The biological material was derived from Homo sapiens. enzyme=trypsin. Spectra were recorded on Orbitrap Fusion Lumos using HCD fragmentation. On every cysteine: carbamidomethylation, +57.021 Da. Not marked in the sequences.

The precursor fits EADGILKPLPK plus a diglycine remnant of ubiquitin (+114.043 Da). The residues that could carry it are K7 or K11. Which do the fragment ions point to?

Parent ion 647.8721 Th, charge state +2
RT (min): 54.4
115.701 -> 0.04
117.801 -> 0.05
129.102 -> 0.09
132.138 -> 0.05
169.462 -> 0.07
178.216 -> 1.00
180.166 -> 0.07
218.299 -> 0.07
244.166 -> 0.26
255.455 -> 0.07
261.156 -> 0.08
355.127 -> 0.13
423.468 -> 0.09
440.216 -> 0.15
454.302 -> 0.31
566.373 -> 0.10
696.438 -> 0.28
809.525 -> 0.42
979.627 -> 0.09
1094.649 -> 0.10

The observation of y2 at 244.166 and y4 at 454.302 is consistent with K7 and inconsistent with K11. The site of modification is K7; the peptide is EADGILK[GG]PLPK.

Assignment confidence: 99%
Peak labels: 129.102 [y1-18], 244.166 [y2], 355.127 [b4-18], 454.302 [y4], 696.438 [y5], 809.525 [y6], 979.627 [y8], 1094.649 [y9]